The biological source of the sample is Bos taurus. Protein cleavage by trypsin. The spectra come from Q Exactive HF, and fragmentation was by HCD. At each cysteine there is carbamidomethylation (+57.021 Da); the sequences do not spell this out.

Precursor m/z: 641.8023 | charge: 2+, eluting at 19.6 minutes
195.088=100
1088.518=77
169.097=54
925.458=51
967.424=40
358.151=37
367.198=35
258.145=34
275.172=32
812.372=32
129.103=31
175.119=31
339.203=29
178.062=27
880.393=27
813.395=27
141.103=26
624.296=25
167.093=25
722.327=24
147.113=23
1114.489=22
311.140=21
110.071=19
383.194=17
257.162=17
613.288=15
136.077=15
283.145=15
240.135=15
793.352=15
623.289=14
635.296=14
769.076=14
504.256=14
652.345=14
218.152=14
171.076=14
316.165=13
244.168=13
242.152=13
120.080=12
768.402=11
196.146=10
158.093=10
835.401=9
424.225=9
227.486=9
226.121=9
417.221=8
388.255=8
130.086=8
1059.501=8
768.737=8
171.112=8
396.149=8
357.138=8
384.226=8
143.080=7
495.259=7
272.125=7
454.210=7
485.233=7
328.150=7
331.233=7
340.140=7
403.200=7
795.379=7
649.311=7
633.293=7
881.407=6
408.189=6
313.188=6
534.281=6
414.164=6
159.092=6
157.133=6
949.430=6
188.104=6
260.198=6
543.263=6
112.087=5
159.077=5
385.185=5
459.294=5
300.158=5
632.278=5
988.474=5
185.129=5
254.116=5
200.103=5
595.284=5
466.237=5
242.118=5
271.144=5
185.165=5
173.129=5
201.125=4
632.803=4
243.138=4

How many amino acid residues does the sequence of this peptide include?
11 residues in total.

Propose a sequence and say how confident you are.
{"GHYLCSVYGAR": 0.99}

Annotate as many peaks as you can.
175.119 [y1] | 466.237 [y4] | 652.345 [y6] | 812.372 [y7] | 925.458 [y8] | 1088.518 [y9] | 613.288 [y10²⁺] | 195.088 [b2] | 358.151 [b3] | 158.093 [y1-NH3] | 340.140 [b3-H2O] | 167.093 [a2] | 632.803 [p-H2O²⁺] | 633.293 [p-NH3²⁺] | 110.071 [imm(H)] | 112.087 [imm(R-NH3)] | 136.077 [imm(Y)]

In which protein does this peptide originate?
Dehydrogenase/reductase (SDR family) member 1 (DHRS1, Q2KIS4), residues 126 to 136.

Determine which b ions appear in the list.
b2 and b3.

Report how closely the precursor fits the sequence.
Against the calculated m/z of 641.8035, the error is -1.9 ppm.

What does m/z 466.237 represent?
The identity of the m/z 466.237 peak is y4: the last 4 residues (YGAR), charge 1+.